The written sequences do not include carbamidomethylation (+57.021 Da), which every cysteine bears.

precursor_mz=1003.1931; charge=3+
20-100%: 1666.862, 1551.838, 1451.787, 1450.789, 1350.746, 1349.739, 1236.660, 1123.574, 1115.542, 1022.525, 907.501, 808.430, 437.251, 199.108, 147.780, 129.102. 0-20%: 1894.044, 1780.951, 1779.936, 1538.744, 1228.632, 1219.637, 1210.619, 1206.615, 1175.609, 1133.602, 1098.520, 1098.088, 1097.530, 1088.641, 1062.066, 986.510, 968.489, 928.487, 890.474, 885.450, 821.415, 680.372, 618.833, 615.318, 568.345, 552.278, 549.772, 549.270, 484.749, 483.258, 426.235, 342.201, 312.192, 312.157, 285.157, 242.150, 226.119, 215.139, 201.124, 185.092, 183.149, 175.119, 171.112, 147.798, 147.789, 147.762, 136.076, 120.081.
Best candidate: TPINGIM[Oxidation]AATELLDTTILTDVQKDYVR
Match confidence: high
Theoretical neutral mass: 3006.5584 Da
Precursor mass error: -0.3 ppm
Order not fixed by the main ion series: T1-P2, M7-A9, T10-E11, Y25-V26
Assigned peaks: [(136.076, "immonium Y"), (171.112, "a2"), (175.119, "y1"), (199.108, "b2"), (215.139, "int. TI"), (285.157, "int. ING"), (312.192, "b3"), (342.201, "int. LLD"), (426.235, "b4"), (437.251, "y3"), (483.258, "b5"), (552.278, "y4"), (618.833, "y10^2"), (680.372, "y5"), (808.430, "y6"), (885.450, "b9"), (890.474, "y15^2"), (907.501, "y7"), (968.489, "b10-18"), (1022.525, "y8"), (1062.066, "y18^2"), (1097.530, "b11-18"), (1098.520, "b11-17"), (1115.542, "b11"), (1123.574, "y9"), (1206.615, "y21^2"), (1210.619, "b12-18"), (1219.637, "y10-17"), (1228.632, "b12"), (1236.660, "y10"), (1349.739, "y11"), (1350.746, "y11 isotope"), (1450.789, "y12"), (1451.787, "y12 isotope"), (1551.838, "y13"), (1666.862, "y14"), (1779.936, "y15"), (1780.951, "y15 isotope")]

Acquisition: Taxon: Borreliella burgdorferi. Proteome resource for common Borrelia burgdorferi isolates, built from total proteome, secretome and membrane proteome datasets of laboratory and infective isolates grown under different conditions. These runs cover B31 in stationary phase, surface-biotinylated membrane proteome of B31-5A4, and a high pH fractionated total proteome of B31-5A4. Sample conditions: run type: fraction series; strain: B31-5A4; extract: total proteome, high pH reversed-phase fractionation; fraction: fraction 8.